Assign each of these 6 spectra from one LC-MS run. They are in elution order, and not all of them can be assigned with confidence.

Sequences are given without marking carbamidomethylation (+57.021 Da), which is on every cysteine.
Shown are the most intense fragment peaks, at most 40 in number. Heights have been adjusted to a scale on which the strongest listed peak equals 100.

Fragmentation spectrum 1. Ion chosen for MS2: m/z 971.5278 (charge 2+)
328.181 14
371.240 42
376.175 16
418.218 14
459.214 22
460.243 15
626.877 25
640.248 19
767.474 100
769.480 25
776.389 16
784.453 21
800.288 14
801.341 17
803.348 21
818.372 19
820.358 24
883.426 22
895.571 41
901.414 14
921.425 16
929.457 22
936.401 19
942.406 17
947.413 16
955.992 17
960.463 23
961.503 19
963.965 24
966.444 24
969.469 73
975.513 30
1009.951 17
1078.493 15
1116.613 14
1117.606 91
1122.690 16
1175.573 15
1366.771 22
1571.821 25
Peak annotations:
371.240,y3
767.474,y7
895.571,y8
1122.690,y10
1366.771,y12
376.175,b3
820.358,b7
1175.573,b10
1571.821,b14
459.214,b4-H2O
Best candidate: MMLTVDENLKPLSVPVR
Confidence: highly likely, 90%
Chemical formula: C85H148N22O25S2
Error: -0.9 ppm
Matched intensity: 32%
Bonds covered: 6 of 16
From protein: 26S proteasome non-ATPase regulatory subunit 2 homolog A (RPN1A, Q9SIV2)
Residues: 811-827
Taxon: Arabidopsis thaliana
Measured neutral mass: 1941.041 Da

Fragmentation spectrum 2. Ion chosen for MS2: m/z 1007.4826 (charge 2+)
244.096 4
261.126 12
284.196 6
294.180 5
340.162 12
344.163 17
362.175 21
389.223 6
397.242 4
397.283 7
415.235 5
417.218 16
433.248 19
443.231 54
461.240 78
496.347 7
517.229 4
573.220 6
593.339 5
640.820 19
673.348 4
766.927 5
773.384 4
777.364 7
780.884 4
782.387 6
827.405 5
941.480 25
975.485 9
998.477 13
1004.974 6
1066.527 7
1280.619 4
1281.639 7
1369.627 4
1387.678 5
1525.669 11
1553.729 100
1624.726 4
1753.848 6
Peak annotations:
294.180,y2
593.339,y4
1066.527,y10
1369.627,y13
1553.729,y15
777.364,y15 2+
1753.848,y17
261.126,b2
362.175,b3
461.240,b4
344.163,b3-H2O
397.242,b4-CH4SO
443.231,b4-H2O
433.248,a4
975.485,precursor-CH4SO 2+
998.477,precursor-H2O 2+
Best candidate: LM[+15.9949]TVPSDSTSGSAGNWLFK
Confidence: highly likely, 90%
Chemical formula: C88H136N22O30S
Error: -0.3 ppm
Matched intensity: 66%
Bonds covered: 7 of 18
Measured neutral mass: 2012.951 Da

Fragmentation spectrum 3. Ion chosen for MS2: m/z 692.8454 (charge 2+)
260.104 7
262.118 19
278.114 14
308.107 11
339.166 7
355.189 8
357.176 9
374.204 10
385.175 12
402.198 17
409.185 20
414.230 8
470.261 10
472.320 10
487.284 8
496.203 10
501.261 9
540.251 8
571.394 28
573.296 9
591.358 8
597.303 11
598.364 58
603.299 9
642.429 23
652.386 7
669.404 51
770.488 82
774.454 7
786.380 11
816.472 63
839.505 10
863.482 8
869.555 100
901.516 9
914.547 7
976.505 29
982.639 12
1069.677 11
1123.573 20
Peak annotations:
598.364,y5
669.404,y6
816.472,y7
976.505,y8
1123.573,y9
262.118,b2
409.185,b3
652.386,y6-NH3
Best candidate: FNFCFAPVNIR
Confidence: almost certain, 99%
Chemical formula: C65H93N17O15S
Error: +0.3 ppm
Matched intensity: 35%
Bonds covered: 5 of 10
Measured neutral mass: 1383.676 Da
Further peaks fit a co-eluting peptide: LSNSLVQAVALLR [z=2] - b4 402.198, y5 571.394, y6 642.429, y7 770.488, y8 869.555, y9 982.639, y10 1069.677

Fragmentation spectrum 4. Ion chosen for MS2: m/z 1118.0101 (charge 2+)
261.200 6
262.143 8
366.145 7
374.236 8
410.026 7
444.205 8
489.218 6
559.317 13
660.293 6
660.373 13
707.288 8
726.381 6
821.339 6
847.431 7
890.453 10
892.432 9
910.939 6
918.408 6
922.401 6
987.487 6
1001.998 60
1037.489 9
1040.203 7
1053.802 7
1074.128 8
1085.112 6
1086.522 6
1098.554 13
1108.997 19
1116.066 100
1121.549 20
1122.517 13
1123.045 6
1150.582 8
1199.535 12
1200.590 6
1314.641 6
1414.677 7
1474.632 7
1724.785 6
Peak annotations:
374.236,y3
559.317,y5
660.373,y6
890.453,y8
1037.489,y9
1150.582,y10
1414.677,y12
444.205,b5
821.339,b8
1474.632,b13
1108.997,precursor-H2O 2+
Best candidate: ADGLSDFDTYIM[+15.9949]ETTGQNLK
Confidence: highly likely, 90%
Chemical formula: C95H147N23O37S
Error: +0.3 ppm
Matched intensity: 23%
Bonds covered: 9 of 19
Measured neutral mass: 2234.006 Da

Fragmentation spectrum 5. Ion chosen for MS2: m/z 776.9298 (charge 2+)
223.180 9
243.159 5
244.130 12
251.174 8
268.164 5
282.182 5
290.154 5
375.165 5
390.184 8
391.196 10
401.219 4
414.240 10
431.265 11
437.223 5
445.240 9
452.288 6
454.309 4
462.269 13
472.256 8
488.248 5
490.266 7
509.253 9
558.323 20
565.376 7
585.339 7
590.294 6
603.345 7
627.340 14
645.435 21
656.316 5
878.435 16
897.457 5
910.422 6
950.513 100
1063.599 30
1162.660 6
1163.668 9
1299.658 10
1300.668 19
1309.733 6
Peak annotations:
950.513,y8
1063.599,y9
1162.660,y10
1309.733,y11
244.130,b3
391.196,b4
490.266,b5
603.345,b6
472.256,b5-H2O
585.339,b6-H2O
462.269,a5
431.265,internal AFVL
Best candidate: TAAFVLPMLAYISR
Confidence: highly likely, 90%
Chemical formula: C73H117N17O18S
Error: -2.1 ppm
Matched intensity: 47%
Bonds covered: 4 of 13
Measured neutral mass: 1551.845 Da

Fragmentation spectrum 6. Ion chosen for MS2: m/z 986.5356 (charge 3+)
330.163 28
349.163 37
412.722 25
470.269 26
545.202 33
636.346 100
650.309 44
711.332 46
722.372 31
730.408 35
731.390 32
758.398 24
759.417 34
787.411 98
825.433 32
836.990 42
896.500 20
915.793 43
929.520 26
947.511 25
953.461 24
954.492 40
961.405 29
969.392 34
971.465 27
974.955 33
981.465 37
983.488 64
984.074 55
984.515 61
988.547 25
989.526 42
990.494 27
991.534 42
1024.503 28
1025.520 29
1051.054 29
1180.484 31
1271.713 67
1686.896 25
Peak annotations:
650.309,y7
947.511,y10
1271.713,y13
636.346,y13 2+
470.269,b4
929.520,b8
1686.896,b16
Best candidate: LQDIFAQLGSQSTIALPQVVVVGSQSSGK
Confidence: about even, 60%
Measured neutral mass: 2956.585 Da

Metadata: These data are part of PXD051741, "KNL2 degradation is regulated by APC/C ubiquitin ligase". The sample originates from Arabidopsis thaliana. Experimental condition: extract: IgG bead affinity purification, in-gel tryptic digest. Digestion: trypsin. Instrument of acquisition: maXis.